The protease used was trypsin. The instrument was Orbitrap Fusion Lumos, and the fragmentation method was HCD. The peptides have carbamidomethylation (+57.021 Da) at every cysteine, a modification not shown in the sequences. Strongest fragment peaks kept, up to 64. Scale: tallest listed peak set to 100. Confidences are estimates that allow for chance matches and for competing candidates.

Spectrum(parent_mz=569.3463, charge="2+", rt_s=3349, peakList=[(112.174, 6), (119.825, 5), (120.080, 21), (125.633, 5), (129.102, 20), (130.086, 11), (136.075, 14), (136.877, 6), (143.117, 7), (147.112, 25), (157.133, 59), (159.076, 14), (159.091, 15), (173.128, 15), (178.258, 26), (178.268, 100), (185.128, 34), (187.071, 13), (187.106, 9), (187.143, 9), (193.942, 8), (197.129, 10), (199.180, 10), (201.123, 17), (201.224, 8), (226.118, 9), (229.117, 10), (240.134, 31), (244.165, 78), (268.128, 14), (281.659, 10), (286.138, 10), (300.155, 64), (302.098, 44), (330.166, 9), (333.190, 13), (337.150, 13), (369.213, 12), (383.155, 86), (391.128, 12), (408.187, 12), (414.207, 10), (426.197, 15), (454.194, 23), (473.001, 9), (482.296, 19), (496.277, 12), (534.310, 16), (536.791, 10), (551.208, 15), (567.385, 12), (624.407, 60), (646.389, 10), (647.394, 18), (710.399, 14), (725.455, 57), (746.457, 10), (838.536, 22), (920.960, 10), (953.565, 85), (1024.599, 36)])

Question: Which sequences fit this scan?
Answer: {"LADLTGPIIPK": "high"}

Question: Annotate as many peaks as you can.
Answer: 147.112 [y1], 244.165 [y2], 567.385 [y5], 624.407 [y6], 725.455 [y7], 838.536 [y8], 953.565 [y9], 1024.599 [y10], 185.128 [b2], 300.155 [b3], 129.102 [y1-H2O], 130.086 [y1-NH3], 496.277 [b5-H2O], 157.133 [a2], 159.076 [internal-TG], 187.071 [internal-AD], 201.123 [internal-DL-CO], 229.117 [internal-DL], 330.166 [internal-DLT], 369.213 [internal-LTGP]

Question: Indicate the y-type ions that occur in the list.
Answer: y1, y2, y5, y6, y7, y8, y9 and y10.

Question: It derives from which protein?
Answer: Tudor domain containing 7 (TDRD7, A0A096P138, Papio anubis), residues 344 to 354.

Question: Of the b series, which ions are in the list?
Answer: b2 and b3.